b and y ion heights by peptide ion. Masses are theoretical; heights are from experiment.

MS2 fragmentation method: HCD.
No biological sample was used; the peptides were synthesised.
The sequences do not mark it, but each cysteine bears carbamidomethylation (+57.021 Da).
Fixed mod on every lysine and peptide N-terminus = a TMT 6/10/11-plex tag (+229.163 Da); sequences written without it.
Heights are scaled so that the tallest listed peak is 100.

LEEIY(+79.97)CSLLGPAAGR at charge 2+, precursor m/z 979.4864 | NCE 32
528.289 [100] "y6"
472.297 [86] "b2"
343.254 [85] "b1"
601.339 [69] "b3"
471.267 [42] "y5"
232.140 [41] "y2"
641.373 [40] "y7"
175.119 [38] "y1"
714.424 [36] "b4"
1430.684 [30] "b9"
303.178 [28] "y3"
1487.705 [21] "b10"
957.453 [18] "b5"
1317.600 [18] "b8"
1244.549 [17] "y11"
1001.520 [15] "y10"
754.457 [14] "y8"
1357.633 [14] "y12"
1615.719 [12] "y14"
841.489 [11] "y9"
1204.516 [10] "b7"
1117.484 [8] "b6"
1486.676 [8] "y13"
374.215 [7] "y4"
1783.854 [7] "b14"

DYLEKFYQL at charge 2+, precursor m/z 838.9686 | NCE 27
773.421 [100] "b8++"
709.392 [62] "b7++"
627.860 [26] "b6++"
345.197 [21] "b1"
750.387 [16] "b4"
554.326 [14] "b5++"
927.550 [12] "y5"
1332.740 [10] "y8"
508.260 [9] "b2"
621.345 [9] "b3"
260.160 [5] "y2"
1169.677 [4] "y7"
1417.777 [4] "b7"
1107.645 [3] "b5"
1254.714 [3] "b6"

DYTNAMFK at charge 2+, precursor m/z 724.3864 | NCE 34
345.197 [100] "b1"
794.388 [77] "b5"
925.429 [75] "b6"
523.344 [73] "y2"
376.276 [68] "y1"
723.351 [56] "b4"
654.385 [55] "y3"
1103.576 [50] "y7"
725.422 [46] "y4"
940.512 [42] "y6"
508.260 [41] "b2"
839.465 [40] "y5"
1072.497 [36] "b7"
609.308 [35] "b3"

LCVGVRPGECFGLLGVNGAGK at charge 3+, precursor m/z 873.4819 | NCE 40
376.276 [100] "y1"
343.254 [68] "b1"
433.297 [68] "y2"
561.356 [51] "y4"
675.399 [48] "y5"
781.394 [40] "b12++"
831.489 [36] "y7"
503.285 [32] "b2"
659.375 [31] "b4"
602.353 [26] "b3"
758.443 [25] "b5"
837.937 [23] "b13++"
504.334 [21] "y3"
922.989 [18] "b15++"
944.573 [16] "y8"
894.479 [13] "b14++"
599.334 [12] "b9++"
914.544 [10] "b6"
774.467 [9] "y6"
1029.545 [9] "b17++"
457.776 [8] "b6++"
1138.596 [8] "y20++"
752.884 [7] "b11++"
1009.046 [6] "y18++"
679.350 [5] "b10++"

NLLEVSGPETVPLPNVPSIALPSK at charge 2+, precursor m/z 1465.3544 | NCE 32
560.361 [100] "y3"
1041.651 [69] "y8"
1465.810 [56] "b12"
798.492 [50] "b5"
1368.757 [44] "b11"
699.424 [43] "b4"
1351.815 [37] "y11"
885.524 [32] "b6"
1561.952 [28] "y13"
673.445 [24] "y4"
942.546 [23] "b7"
744.482 [21] "y5"
570.381 [20] "b3"
1269.689 [20] "b10"
376.276 [15] "y1"
457.297 [12] "b2"
1578.894 [12] "b13"
344.213 [8] "b1"
1140.719 [8] "y9"
1168.641 [7] "b9"
944.598 [5] "y7"
857.566 [4] "y6"
1889.058 [4] "b16"

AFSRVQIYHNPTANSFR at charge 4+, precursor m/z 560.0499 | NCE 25
482.600 [100] "b10+++"
666.375 [72] "b9++"
792.400 [59] "y7"
396.704 [52] "y7++"
723.396 [52] "b10++"
597.845 [41] "b8++"
594.299 [31] "y5"
444.586 [28] "b9+++"
695.347 [21] "y6"
523.262 [14] "y4"
548.633 [14] "b12+++"
516.314 [10] "b7++"
453.725 [7] "y8++"
175.119 [3] "y1"
514.951 [3] "b11+++"

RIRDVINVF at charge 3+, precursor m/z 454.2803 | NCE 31
548.843 [100] "b7++"
166.086 [15] "y1"
385.745 [12] "b4++"
491.822 [8] "b6++"
598.377 [6] "b8++"
435.280 [5] "b5++"
265.155 [2] "y2"
1096.679 [1] "b7"

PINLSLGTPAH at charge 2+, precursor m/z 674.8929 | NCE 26
156.077 [100] "y1"
1025.619 [93] "b8"
1193.709 [72] "b10"
324.167 [65] "y3"
867.550 [22] "b6"
924.572 [17] "b7"
754.466 [13] "b5"
425.214 [6] "y4"
227.114 [5] "y2"
482.236 [5] "y5"

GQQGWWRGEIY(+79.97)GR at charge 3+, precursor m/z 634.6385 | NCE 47
600.330 [100] "b4"
175.119 [79] "y1"
415.250 [71] "b2"
543.309 [62] "b3"
774.318 [54] "y6"
287.192 [48] "b1"
657.831 [43] "b9++"
588.254 [33] "y4"
232.140 [30] "y2"
475.170 [23] "y3"
786.410 [22] "b5"
564.799 [14] "b7++"
593.309 [6] "b8++"
465.713 [4] "y7++"
680.303 [4] "y10++"
717.297 [3] "y5"

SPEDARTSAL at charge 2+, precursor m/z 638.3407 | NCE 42
618.357 [100] "y6"
658.325 [74] "b4"
317.202 [64] "b1"
959.479 [19] "y9"
543.298 [17] "b3"
443.235 [12] "b6++"
203.139 [11] "y2"
729.362 [11] "b5"
132.102 [9] "y1"
733.384 [7] "y7"
572.793 [5] "b9++"
547.320 [4] "y5"
537.275 [3] "b8++"
862.427 [3] "y8"
290.171 [2] "y3"
391.219 [2] "y4"
493.759 [2] "b7++"

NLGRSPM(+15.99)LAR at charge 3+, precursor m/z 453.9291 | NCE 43
175.119 [100] "y1"
344.213 [68] "b1"
335.714 [50] "b4++"
514.319 [35] "b3"
457.297 [33] "b2"
359.240 [24] "y3"
246.156 [22] "y2"
379.230 [22] "b5++"
501.274 [8] "b7++"
302.168 [7] "y5++"
603.328 [5] "y5"
427.756 [4] "b6++"
557.816 [1] "b8++"
690.360 [1] "y6"

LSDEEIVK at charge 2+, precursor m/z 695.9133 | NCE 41
803.398 [100] "b5"
545.313 [70] "b3"
376.276 [61] "y1"
916.482 [48] "b6"
674.356 [36] "b4"
475.344 [35] "y2"
343.254 [32] "b1"
588.428 [22] "y3"
430.286 [18] "b2"
846.513 [18] "y5"
1015.551 [17] "b7"
1048.572 [16] "y7"
717.471 [9] "y4"
961.540 [8] "y6"

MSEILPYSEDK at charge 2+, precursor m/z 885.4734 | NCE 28
967.493 [100] "y6"
803.453 [89] "b5"
376.276 [55] "y1"
690.369 [46] "b4"
577.285 [28] "b3"
1080.578 [27] "y7"
1394.671 [20] "b10"
361.211 [19] "b1"
1409.736 [13] "y10"
491.303 [10] "y2"
707.377 [8] "y4"
870.441 [8] "y5"
1193.661 [8] "y8"
448.243 [6] "b2"
620.345 [4] "y3"
1322.704 [4] "y9"

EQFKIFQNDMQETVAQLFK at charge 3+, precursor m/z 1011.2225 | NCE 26
804.943 [100] "b9++"
835.524 [91] "y5"
999.014 [68] "b12++"
523.344 [59] "y2"
1049.538 [59] "b13++"
1099.072 [57] "b14++"
376.276 [54] "y1"
1134.590 [48] "b15++"
934.492 [46] "b11++"
1198.620 [43] "b16++"
764.487 [40] "y4"
636.428 [37] "y3"
1035.640 [34] "y7"
870.463 [29] "b10++"
1255.162 [27] "b17++"
690.408 [25] "b7++"
1423.782 [22] "y10"
747.429 [19] "b8++"
1164.683 [19] "y8"
626.379 [16] "b6++"
1292.741 [16] "y9"
552.845 [14] "b5++"
1328.696 [12] "b18++"
359.213 [11] "b1"
1104.682 [10] "b5"
496.302 [9] "b4++"
991.598 [9] "b4"
1251.750 [7] "b6"
634.340 [6] "b3"
1337.227 [6] "y18++"
1652.852 [6] "y12"
487.271 [5] "b2"
1379.809 [5] "b7"
1538.809 [4] "y11"
1608.879 [4] "b9"
1739.919 [4] "b10"
1780.910 [3] "y13"